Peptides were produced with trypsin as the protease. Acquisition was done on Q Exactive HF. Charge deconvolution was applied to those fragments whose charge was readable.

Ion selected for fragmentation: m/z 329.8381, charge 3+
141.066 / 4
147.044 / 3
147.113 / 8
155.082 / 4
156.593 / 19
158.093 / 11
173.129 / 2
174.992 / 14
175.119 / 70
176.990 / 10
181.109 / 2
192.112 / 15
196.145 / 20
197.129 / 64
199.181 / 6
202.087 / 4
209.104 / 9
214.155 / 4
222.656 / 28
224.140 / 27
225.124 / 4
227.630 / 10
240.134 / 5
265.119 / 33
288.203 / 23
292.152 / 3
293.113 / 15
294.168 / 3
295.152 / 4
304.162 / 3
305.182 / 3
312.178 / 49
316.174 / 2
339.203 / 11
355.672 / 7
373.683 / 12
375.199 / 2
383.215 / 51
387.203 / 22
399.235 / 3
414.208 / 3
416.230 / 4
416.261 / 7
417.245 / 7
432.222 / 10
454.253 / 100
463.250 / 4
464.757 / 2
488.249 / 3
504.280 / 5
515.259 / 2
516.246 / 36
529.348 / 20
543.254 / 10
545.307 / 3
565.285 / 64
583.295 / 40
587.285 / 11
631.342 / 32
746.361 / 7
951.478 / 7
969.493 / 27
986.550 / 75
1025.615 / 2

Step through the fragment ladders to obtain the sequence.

At charge 3+, a precursor m/z of 329.8381 gives a neutral mass of 986.492 Da.

Reading from the C-terminal end, the y series starts at water plus a proton (19.018):
y1 175.119: +156.101 = R
y2 312.178: +137.059 = H
y3 383.215: +71.037 = A
y4 454.253: +71.038 = A
y5 583.295: +129.042 = E
y6 746.361: +163.066 = Y
Remainder from the last y ion to MH+: 241.14 = perhaps L/I + Q (order unknown)

From these steps alone: [241.14 Da]YEAAHR.

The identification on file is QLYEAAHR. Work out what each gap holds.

The gap of 241.14 is QL, calculated 241.143.
Total: 986.493 Da calculated, 986.492 Da from the precursor.

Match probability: 0.99
Interpreted peaks: y4 (454.253); y1 (175.119); y5-H2O (565.285); y3 (383.215); y2 (312.178); y5 (583.295); b4-H2O (516.246); YE-CO internal (265.119); b2-H2O (224.140); b3-H2O (387.203); y2++ (156.593); YE internal (293.113); y3++ (192.112); y6++ (373.683); b5-H2O (587.285); y1-NH3 (158.093); y4++ (227.630); AH internal (209.104); y6 (746.361); b2-NH3 (225.124); a2 (214.155); y2-NH3 (295.152); y5++ (292.152); y2-H2O (294.168); AH-CO internal (181.109)